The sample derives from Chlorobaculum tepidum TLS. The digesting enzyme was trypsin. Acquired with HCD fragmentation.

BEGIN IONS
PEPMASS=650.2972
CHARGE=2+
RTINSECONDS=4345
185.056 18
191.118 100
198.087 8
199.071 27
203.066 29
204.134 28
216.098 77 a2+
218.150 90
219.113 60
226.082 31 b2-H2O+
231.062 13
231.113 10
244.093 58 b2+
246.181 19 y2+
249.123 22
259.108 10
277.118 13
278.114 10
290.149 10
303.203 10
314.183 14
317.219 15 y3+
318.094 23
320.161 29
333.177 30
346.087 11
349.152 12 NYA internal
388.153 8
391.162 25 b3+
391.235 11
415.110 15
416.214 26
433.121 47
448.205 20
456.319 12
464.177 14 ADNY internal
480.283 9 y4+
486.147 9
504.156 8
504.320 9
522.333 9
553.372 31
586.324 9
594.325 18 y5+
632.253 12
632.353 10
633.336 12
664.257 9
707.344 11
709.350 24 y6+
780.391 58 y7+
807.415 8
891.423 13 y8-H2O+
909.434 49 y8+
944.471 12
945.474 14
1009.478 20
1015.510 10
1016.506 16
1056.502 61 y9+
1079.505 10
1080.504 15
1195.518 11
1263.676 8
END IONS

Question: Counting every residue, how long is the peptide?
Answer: It has 11 residues.

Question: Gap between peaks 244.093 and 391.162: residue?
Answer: Observed difference: 147.069. Matching residue: phenylalanine (F). Residue mass: 147.068.

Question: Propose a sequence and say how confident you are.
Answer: NEFEADNYAVK (0.99)
Likely also present: AFASDVM[+15.9949]EQVGK, charge 2, m/z 649.31; its peaks: y2+ (204.134); b2+ (219.113); b3+ (290.149); y3+ (303.203); y6+ (707.344); y10+ (1079.505)